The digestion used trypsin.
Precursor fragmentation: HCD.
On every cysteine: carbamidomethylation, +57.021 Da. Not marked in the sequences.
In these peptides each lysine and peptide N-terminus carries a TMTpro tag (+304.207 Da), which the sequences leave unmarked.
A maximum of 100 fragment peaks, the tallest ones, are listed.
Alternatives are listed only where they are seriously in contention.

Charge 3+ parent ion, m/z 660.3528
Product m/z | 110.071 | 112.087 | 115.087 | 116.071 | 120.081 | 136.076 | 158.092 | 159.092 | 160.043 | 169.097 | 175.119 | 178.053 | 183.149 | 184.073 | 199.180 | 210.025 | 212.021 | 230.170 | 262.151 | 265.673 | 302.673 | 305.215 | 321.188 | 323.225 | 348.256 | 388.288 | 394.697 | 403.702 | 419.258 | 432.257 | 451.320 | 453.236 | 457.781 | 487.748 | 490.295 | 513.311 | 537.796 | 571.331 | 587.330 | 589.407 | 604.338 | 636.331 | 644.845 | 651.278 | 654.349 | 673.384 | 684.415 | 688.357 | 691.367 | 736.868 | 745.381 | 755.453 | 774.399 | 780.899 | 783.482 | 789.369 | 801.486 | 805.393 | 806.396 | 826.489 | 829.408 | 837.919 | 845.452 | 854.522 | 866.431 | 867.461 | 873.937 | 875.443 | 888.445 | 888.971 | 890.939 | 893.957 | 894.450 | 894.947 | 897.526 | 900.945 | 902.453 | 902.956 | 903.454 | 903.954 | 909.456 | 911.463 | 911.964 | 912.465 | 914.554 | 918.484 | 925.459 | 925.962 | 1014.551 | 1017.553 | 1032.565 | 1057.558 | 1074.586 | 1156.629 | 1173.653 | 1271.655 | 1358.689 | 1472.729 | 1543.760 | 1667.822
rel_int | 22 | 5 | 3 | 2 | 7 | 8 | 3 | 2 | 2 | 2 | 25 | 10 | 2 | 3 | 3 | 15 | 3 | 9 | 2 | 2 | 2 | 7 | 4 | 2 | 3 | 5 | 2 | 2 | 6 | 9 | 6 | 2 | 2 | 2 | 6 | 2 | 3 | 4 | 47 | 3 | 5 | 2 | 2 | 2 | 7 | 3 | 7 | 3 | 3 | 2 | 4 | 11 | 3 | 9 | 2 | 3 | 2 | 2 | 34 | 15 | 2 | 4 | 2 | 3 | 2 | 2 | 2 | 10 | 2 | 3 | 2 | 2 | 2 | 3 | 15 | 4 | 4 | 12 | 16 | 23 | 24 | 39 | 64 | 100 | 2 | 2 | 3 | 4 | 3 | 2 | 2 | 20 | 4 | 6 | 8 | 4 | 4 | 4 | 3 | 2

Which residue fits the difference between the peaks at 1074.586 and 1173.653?
It works out to 99.067, which fits valine (V) (residue mass 99.068).

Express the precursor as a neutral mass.
1978.037 Da. Working: subtract the proton mass 1.00728 from the m/z, then multiply by 3.

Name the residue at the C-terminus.
It is arginine (R).

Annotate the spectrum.
y1+ at 175.119, y2+ at 262.151, y4+ at 432.257, y9+ at 914.554, y9++ at 457.781, y10+ at 1074.586, y10++ at 537.796, y11+ at 1173.653, y11++ at 587.330, y12++ at 644.845, y13++ at 688.357, y14++ at 745.381, y15++ at 780.899, b1+ at 419.258, b2+ at 490.295, b3+ at 604.338, b4+ at 691.367, b5+ at 806.396, b12++ at 774.399, y1-NH3+ at 158.092, y5-NH3+ at 571.331, y6-NH3+ at 684.415, y7-NH3+ at 755.453, y8-NH3+ at 826.489, y9-NH3+ at 897.526, y10-NH3+ at 1057.558, y11-NH3+ at 1156.629, y12-NH3+ at 1271.655, y12-NH3++ at 636.331, y13-NH3+ at 1358.689, y14-NH3+ at 1472.729, y14-NH3++ at 736.868, y15-NH3+ at 1543.760, b5-NH3+ at 789.369, b6-NH3+ at 888.445, b15-H2O++ at 893.957, b15-NH3++ at 894.450, parent-H2O+++ at 654.349, R-NH3 immonium at 112.087, whole tag at 305.215, b15-NH3++ isotope at 894.947

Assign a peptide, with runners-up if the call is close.
NANSDVCAAALRGLSR
Confidence in the match: almost certain, 99%
Not ruled out: n/a

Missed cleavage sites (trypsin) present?
Number missed: 1, directly after R12.

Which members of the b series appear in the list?
b1, b2, b3, b4, b5 and b12.